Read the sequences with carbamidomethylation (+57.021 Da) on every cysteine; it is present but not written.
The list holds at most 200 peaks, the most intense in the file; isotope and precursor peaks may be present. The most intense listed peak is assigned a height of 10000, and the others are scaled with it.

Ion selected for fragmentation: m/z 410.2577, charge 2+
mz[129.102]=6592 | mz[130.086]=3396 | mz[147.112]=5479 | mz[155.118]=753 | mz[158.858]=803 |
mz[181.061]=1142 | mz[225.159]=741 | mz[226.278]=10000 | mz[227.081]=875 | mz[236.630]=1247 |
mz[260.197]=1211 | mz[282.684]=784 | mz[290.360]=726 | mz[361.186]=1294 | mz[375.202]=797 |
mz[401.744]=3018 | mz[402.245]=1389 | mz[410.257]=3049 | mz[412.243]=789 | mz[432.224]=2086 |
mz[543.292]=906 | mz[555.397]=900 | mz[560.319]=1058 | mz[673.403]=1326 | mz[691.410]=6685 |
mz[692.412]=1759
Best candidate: KGLW(kyn)AIK
Match confidence: highly likely
Modifications: oxidation to kynurenine on W4
Molecular formula: C39H66N10O9
Calculated monoisotopic mass: 818.5014 Da
Precursor error: -0.7 ppm
Matched intensity: 70%
Cleavages seen: 3 of 6
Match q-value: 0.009
From protein: Uncharacterized protein (CHLRE_01g011000v5, A8HP90)
Location: 24-30
Protein's organism: Chlamydomonas reinhardtii
Order taken from the database: G2-A5
Labelled peaks: y6 = 691.41, y1-H2O = 129.10, y1 = 147.11, y1-NH3 = 130.09, parent^2+ = 410.26, parent-NH3^2+ = 401.74, int GLW(kyn)A = 432.22, y6 isotope = 692.41, parent-NH3^2+ isotope = 402.25, b6 = 673.40, int GLW(kyn) = 361.19, b4-NH3^2+ = 236.63, y2 = 260.20, b5 = 560.32, b5-NH3 = 543.29, int LW(kyn)A = 375.20

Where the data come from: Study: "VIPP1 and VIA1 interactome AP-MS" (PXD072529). Species in the dataset: Synechocystis sp. PCC 6803 and Chlamydomonas reinhardtii. Conditions of this sample: extract: co-immunoprecipitation eluate, in-gel trypsin digest. The proteins were cleaved with trypsin. Precursor fragmentation: HCD.